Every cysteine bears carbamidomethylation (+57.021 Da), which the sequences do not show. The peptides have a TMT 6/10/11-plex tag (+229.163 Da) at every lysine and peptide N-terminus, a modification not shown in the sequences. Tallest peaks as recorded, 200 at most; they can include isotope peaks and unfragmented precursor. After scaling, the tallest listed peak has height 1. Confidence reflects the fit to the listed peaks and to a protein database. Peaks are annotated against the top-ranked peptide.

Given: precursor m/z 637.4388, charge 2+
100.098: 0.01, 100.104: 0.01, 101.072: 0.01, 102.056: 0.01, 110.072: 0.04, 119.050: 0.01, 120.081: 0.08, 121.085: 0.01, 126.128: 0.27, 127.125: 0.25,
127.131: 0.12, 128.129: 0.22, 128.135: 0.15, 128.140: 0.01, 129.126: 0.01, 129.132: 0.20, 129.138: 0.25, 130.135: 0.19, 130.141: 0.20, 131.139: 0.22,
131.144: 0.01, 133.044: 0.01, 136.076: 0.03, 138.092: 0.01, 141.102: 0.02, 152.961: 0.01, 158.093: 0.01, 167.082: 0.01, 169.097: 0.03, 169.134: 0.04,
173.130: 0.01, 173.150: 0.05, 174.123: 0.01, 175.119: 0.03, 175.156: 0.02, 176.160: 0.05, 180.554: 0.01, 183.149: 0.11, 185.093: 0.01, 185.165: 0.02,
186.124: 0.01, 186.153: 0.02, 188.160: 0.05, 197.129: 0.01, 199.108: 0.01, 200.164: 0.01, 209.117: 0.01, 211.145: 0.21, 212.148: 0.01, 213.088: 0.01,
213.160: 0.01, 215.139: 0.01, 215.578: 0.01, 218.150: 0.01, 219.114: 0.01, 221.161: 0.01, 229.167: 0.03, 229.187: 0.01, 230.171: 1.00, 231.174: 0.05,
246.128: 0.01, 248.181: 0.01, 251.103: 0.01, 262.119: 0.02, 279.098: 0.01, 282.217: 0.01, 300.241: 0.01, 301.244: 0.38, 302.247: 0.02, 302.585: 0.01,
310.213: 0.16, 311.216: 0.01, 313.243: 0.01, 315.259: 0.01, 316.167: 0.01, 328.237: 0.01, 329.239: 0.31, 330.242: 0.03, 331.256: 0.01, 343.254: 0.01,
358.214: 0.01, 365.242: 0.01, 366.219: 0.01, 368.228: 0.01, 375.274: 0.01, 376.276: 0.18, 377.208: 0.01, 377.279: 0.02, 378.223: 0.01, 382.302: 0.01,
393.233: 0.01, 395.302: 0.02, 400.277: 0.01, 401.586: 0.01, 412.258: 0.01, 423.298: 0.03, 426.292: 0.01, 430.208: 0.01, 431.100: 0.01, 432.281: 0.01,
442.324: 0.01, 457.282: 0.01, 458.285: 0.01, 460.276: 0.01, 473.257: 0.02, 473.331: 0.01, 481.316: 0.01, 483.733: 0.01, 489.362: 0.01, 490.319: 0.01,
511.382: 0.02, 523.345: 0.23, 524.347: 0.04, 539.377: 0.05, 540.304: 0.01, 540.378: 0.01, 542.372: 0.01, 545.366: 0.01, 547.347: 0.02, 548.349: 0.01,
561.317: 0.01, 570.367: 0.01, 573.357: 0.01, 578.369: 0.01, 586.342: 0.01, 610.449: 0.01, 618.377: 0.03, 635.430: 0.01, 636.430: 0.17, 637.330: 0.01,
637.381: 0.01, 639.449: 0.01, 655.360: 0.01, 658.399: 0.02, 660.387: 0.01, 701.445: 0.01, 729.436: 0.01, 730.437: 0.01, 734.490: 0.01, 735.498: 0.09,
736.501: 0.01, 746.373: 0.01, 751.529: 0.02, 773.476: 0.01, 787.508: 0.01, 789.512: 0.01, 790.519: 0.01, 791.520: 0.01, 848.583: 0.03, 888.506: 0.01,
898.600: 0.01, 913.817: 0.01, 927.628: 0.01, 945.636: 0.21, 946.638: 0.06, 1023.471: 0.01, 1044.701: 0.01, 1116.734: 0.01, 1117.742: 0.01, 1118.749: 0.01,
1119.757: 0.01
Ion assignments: y1 +K 376.276; y2 +F 523.345; y4 +VI 735.498; y5 +L 848.583; y6 +P 945.636; b1 +V 329.239; b2 +P 426.292; b3 +L 539.377; b5 +VI 751.529; b6 +F 898.600; a1 301.244; a3 511.382; internal PL-CO 183.149; internal LV-CO 185.165; internal PL 211.145; internal LV 213.160; internal PLV 310.213; internal PLVI 423.298; internal PLVIF 570.367; imm(F) 120.081; cleaved tag 230.171; reporter ion 126.128; reporter ion 127.125; reporter ion 127.131; reporter ion 128.129; reporter ion 128.135; reporter ion 128.140; reporter ion 129.126; reporter ion 129.132; reporter ion 129.138; reporter ion 130.135; reporter ion 130.141; reporter ion 131.139; reporter ion 131.144; imm(F) isotope 121.085; internal PL isotope 212.148; cleaved tag isotope 231.174; a1 isotope 302.247; internal PLV isotope 311.216; b1 isotope 330.242; y1 isotope 377.279; y2 isotope 524.347; b3 isotope 540.378; y4 isotope 736.501; y6 isotope 946.638
Peptide matches: {"VPLVIFK": 0.95}
Modifications: only the fixed ones
Precursor error: +4.3 ppm
Bonds covered: 5 of 6
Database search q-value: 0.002
Neutral mass: 1272.863 Da

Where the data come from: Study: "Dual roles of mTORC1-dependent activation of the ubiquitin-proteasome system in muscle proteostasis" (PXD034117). The sample is from Mus musculus. Digestion was done with trypsin. Instrument | Q Exactive HF.